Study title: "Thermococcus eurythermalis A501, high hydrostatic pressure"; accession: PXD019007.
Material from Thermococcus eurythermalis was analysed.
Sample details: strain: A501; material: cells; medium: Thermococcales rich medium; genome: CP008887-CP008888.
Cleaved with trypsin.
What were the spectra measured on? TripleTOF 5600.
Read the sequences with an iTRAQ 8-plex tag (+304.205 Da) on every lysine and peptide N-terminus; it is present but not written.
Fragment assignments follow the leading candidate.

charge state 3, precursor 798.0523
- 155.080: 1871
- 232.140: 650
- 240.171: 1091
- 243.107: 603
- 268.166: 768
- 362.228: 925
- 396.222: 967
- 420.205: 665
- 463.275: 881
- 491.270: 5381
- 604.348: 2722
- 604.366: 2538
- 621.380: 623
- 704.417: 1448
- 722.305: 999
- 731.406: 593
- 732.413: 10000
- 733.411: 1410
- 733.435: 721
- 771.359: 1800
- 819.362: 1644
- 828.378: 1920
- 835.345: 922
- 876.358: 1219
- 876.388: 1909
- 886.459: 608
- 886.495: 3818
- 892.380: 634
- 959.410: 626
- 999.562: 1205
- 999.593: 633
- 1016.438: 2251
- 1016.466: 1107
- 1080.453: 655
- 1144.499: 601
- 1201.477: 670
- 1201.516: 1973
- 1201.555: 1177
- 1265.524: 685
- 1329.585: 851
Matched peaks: {"y2": 232.14, "y4": 420.21, "y8": 722.31, "y9": 819.36, "y10": 876.39, "y12": 1080.45, "y15": 1265.52, "b1": 362.23, "b2": 491.27, "b3": 604.37, "b4": 732.41, "b6": 886.50, "b7": 999.56, "y12-CH4SO": 1016.44, "y14-CH4SO": 1144.50, "y15-CH4SO": 1201.52, "y16-CH4SO": 1329.59, "a2": 463.28, "internal PG": 155.08, "internal QGG": 243.11, "internal PGI": 268.17, "internal LQPG": 396.22, "b4 isotope": 733.41}
Likeliest peptide: GELQPGIQGGAGM[Oxidation]GPGGGMGMGR (prob. 98%)
Modifications: oxidation on M13
Share of listed intensity explained: 70%
Cleavages seen: 13 of 22
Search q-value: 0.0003
Precursor neutral mass: 2391.135 Da
Residues the ladder does not order: P5-G6, G9-A11, G12-M13, G16-M19, G20-M21, G22-R23